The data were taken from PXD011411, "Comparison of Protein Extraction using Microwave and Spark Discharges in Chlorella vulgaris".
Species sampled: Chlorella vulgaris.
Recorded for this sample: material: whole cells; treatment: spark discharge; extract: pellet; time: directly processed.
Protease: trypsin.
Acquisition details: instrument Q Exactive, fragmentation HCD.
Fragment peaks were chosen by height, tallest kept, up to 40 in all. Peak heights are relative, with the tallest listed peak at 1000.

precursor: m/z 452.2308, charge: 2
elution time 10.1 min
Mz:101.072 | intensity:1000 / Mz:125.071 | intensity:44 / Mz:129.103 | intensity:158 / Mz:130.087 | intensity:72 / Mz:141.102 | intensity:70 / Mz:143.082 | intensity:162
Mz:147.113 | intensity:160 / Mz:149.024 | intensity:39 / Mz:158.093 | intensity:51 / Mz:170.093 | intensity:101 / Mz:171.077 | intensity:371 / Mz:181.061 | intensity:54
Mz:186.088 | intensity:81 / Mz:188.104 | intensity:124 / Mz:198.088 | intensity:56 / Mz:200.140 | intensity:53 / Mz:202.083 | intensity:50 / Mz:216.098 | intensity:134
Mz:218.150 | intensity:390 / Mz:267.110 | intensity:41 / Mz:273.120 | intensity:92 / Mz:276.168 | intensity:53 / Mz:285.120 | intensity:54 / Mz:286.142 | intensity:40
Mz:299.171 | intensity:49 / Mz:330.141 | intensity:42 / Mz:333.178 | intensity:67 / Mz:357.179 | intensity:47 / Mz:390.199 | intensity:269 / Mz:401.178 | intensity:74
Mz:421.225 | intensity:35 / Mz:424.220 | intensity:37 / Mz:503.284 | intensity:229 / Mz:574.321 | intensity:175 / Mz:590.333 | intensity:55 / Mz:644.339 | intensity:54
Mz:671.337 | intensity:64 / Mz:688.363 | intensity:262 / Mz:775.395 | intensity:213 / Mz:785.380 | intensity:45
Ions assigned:
y1 +K	147.113
y2 +A	218.150
y3 +D	333.178
y4 +G	390.199
y5 +L	503.284
y6 +A	574.321
y7 +N	688.363
y8 +S	775.395
b2 +(+57.02)-AS	216.098
b3 +N	330.141
b4 +A	401.178
y1-H2O	129.103
y1-NH3	130.087
y2-H2O	200.140
y7-NH3	671.337
b2-H2O	198.088
a1	101.072
a2	188.104
int NA-CO	158.093
int NA	186.088
int SN	202.083
int SNA	273.120
int LGD	286.142
int NAL	299.171
int ALGD	357.179
Match: (+57.02)-ASNALGDAK - very likely, 85%
Modifications: carbamidomethylation on the N-terminus; Chemical formula: C36H62N12O15; Calculated monoisotopic mass: 902.4458 Da; Error: +1.4 ppm; Bonds covered: 8 of 8; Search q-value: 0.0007; Neutral mass: 902.447 Da; Order taken from the database: none